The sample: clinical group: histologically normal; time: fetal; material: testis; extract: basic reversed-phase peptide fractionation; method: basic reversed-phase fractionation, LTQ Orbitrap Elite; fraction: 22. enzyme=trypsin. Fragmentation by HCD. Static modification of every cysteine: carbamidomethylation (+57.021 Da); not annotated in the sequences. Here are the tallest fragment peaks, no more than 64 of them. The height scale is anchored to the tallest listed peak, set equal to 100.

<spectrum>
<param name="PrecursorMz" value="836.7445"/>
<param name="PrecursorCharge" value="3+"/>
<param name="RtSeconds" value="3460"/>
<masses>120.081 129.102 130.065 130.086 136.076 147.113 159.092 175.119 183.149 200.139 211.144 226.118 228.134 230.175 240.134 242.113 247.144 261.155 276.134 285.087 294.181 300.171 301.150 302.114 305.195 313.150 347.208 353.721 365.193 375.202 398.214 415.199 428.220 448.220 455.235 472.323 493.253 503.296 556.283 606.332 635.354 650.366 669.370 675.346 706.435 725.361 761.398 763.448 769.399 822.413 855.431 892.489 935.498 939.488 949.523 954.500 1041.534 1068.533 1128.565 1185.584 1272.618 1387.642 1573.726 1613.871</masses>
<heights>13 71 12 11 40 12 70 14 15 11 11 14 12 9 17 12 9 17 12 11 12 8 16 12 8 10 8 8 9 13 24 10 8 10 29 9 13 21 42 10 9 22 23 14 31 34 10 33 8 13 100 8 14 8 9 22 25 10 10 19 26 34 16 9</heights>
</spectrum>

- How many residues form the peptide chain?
  23 residues long.

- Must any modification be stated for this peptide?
  Yes, the peptide carries carbamylation on the N-terminus.

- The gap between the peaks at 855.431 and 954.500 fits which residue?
  Subtraction gives 99.069, which matches the residue mass of valine (V) (99.068).

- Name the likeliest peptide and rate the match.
  [Carbamyl]-EKFGAVFLWDSGSSVGEITGHNK, almost certain

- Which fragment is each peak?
  imm(F) at 120.081, y1-18 at 129.102, y1-17 at 130.086, y1 at 147.113, imm(W) at 159.092, internal GAV at 228.134, internal VF at 247.144, y2 at 261.155, internal FGA at 276.134, internal LW at 300.171, b2 at 301.150, internal WD at 302.114, internal FGAV at 375.202, y3 at 398.214, internal LWD at 415.199, y8^2 at 428.220, b3 at 448.220, y4 at 455.235, y5 at 556.283, y6 at 669.370, b6 at 675.346, b7 at 822.413, y8 at 855.431, b8 at 935.498, y9 at 954.500, y10 at 1041.534, y11 at 1128.565, y12 at 1185.584, y13 at 1272.618, y14 at 1387.642, y15 at 1573.726